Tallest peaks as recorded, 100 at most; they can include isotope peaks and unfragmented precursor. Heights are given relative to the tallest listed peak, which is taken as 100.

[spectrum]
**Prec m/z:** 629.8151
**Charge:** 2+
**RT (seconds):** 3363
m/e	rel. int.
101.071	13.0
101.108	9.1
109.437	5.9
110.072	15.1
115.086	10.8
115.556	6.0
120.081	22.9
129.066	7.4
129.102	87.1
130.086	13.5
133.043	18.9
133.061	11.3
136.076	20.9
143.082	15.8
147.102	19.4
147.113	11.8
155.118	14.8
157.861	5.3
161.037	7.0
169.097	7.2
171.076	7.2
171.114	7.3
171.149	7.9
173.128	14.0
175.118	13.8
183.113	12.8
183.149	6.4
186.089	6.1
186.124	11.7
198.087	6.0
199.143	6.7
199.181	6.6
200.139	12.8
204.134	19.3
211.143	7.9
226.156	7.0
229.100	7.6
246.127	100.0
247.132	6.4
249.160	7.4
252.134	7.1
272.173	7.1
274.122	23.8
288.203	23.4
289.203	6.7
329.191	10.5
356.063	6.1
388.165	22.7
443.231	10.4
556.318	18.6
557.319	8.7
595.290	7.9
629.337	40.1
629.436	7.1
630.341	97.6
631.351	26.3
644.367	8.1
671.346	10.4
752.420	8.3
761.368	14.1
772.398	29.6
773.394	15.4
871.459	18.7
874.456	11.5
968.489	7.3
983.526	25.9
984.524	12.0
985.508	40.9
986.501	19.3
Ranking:
#1 C(cam)LNVTDINGPR | 0.99
Modified residues: carbamidomethylation on C1 | Theoretical neutral mass: 1257.6136 Da | Backbone bonds with an ion: 9 of 10 | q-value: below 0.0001 | From protein: Uncharacterized protein (CHLRE_03g176600v5, A0A2K3DXH3) | Position in protein: 261-271 | Organism: Chlamydomonas reinhardtii | Measured neutral mass: 1257.616 Da | Residues the ladder does not order: C1-L2
Interpreted peaks:
- a1, 133.04
- y1, 175.12
- a2, 246.13
- a2 13C, 247.13
- y2, 272.17
- b2, 274.12
- y3, 329.19
- b3, 388.17
- y4, 443.23
- y5, 556.32
- y5 13C, 557.32
- y6, 671.35
- y7, 772.40
- y8, 871.46
- y9-NH3, 968.49
- y9, 985.51

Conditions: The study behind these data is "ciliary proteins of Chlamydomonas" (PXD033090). The sample analysed here came from Chlamydomonas reinhardtii. Sample details: strain: 21gr (CC-1690, mt+); genotype: wild type; material: cilia. Proteins were subjected to digestion with trypsin. Tandem mass spectra were obtained on Q Exactive HF by means of HCD fragmentation.